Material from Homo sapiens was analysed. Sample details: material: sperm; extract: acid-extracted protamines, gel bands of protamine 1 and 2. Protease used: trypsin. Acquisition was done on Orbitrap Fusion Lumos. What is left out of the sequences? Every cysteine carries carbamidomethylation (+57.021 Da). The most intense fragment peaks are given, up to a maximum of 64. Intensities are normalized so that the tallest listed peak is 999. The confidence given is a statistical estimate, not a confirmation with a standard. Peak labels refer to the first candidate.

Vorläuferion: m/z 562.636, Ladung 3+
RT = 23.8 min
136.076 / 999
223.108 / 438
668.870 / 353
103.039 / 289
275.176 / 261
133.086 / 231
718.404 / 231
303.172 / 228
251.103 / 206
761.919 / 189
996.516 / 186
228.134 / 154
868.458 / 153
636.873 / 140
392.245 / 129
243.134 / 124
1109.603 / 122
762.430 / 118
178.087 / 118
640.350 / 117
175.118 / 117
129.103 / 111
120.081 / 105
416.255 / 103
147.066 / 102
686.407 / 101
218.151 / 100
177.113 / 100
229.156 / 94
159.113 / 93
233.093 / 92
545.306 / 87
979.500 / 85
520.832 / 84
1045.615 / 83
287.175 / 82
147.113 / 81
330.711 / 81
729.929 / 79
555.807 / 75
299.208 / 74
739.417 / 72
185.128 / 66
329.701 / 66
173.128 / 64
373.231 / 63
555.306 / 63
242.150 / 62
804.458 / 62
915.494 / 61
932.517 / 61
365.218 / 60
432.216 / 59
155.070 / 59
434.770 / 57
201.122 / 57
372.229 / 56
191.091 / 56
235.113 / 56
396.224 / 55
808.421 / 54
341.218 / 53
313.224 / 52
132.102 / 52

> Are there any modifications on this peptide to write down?
Yes. On the peptide: oxidation on M11.

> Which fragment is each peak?
| m/z | ion |
|---|---|
| 120.081 | immonium F |
| 129.103 | y1-H2O |
| 136.076 | immonium Y |
| 147.113 | y1 |
| 201.122 | y2-NH3 |
| 218.151 | y2 |
| 223.108 | a2 |
| 228.134 | GGL internal |
| 233.093 | b2-H2O |
| 242.150 | LQ internal |
| 251.103 | b2 |
| 341.218 | GGLL internal |
| 365.218 | y3 |
| 555.306 | y9 2+ |
| 555.807 | y9 2+ isotope |
| 636.873 | y12-CH4SO 2+ |
| 640.350 | y5 |
| 668.870 | y12 2+ |
| 686.407 | y13-CH4SO 2+ |
| 718.404 | y13 2+ |
| 739.417 | y6 |
| 761.919 | y14 2+ |
| 804.458 | y7-CH4SO |
| 868.458 | y7 |
| 932.517 | y8-CH4SO |
| 979.500 | y8-NH3 |
| 996.516 | y8 |
| 1109.603 | y9 |

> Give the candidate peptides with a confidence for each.
YSVGGLLQEVM(ox)KFAK
Confidence in the match: 0.99

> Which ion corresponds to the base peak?
m/z 136.076 is labelled immonium Y, which refers to the immonium ion of tyrosine.

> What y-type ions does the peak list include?
y1, y2, y3, y5, y6, y7, y8, y9, y12, y13 and y14.

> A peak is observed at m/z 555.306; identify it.
Peak at m/z 555.306, assigned y9 2+: the last 9 residues (LQEVMKFAK), charge 2+.